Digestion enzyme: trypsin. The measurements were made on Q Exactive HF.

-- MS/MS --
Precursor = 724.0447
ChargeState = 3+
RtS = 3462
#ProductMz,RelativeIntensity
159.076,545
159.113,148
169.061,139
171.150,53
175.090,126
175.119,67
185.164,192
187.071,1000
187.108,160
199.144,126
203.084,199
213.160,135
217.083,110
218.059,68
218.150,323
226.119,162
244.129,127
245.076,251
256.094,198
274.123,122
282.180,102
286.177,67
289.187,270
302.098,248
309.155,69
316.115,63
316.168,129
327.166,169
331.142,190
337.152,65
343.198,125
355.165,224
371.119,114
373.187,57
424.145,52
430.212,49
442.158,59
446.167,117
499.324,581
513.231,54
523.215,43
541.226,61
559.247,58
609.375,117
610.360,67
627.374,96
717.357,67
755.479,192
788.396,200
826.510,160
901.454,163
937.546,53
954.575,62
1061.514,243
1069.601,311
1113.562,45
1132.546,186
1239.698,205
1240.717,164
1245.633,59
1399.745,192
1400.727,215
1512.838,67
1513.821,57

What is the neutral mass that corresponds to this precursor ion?
By the relation M = (m/z − 1.00728) × 3, M is 2169.112 Da.

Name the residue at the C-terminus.
Lysine (K)

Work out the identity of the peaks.
187.071 b2, 499.324 y5, 159.076 a2, 218.150 y2, 1069.601 y10, 289.187 y3, 245.076 int. DE, 302.098 int. DEG, 1239.698 y12, 185.164 int. VI-CO, 755.479 y7, 1399.745 y13, 331.142 int. IC(cam)G, 226.119 int. QP, 187.108 int. SV, 826.510 y8, 159.113 int. SV-CO, 169.061 b2-H2O, 213.160 int. VI, 244.129 int. GSV, 199.144 int. VV, 343.198 int. GSVV, 274.123 int. IC(cam), 446.167 int. C(cam)GID, 217.083 int. DE-CO, 282.180 int. PLA, 627.374 y6, 218.059 int. C(cam)G, 610.360 y6-NH3, 1512.838 y14, 286.177 int. SVV, 316.115 b3, 954.575 y9, 541.226 b6-H2O, 442.158 b5-H2O, 559.247 b6, 171.150 int. VV-CO, 937.546 y9-NH3, 430.212 int. VIC(cam)G

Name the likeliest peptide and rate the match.
ADEGSVVIC(cam)GIDQAKQPLAAK (prob. 0.99)

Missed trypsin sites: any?
1, on the C-terminal side of K15.

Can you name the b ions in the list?
b2, b3 and b6.